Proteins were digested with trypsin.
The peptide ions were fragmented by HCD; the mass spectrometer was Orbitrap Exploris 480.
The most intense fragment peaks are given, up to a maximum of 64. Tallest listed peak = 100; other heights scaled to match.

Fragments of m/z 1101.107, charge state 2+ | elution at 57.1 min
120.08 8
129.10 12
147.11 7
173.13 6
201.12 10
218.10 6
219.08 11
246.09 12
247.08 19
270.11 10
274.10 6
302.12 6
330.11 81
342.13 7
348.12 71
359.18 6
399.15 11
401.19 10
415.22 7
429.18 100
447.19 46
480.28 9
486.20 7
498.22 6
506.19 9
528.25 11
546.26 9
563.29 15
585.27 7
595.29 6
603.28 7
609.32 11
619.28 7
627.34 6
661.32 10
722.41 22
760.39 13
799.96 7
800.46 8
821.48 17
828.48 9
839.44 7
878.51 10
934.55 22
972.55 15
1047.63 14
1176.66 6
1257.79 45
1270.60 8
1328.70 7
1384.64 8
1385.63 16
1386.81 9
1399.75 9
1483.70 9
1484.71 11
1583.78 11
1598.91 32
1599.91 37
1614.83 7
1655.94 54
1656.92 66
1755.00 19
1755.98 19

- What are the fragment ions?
  - immonium F, 120.08
- y1-H2O, 129.10
- y1, 147.11
- internal-TV-CO, 173.13
- internal-TV, 201.12
- a2, 219.08
- b2, 247.08
- internal-GPD, 270.11
- b3-H2O, 330.11
- internal-PDE, 342.13
- b3, 348.12
- internal-GPDE, 399.15
- b4-H2O, 429.18
- b4, 447.19
- y4, 480.28
- b5-H2O, 528.25
- b5, 546.26
- b6-H2O, 585.27
- b6, 603.28
- y5, 609.32
- y6, 722.41
- y14^2, 799.96
- y14^2 iso1, 800.46
- y7, 821.48
- y15^2, 828.48
- y8, 934.55
- y9, 1047.63
- y11, 1257.79
- y12, 1386.81
- y14, 1598.91
- y14 iso1, 1599.91
- y15, 1655.94
- y16, 1755.00

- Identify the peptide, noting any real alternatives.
  DMTVVGPDEPILLVLESFVK, probability 90%
Probably mixed in: MTSGEIVVNGDAGMYIGVEMK [z=2] - b5 506.19, y5 563.29, b6 619.28, y7 839.44, y14 1483.70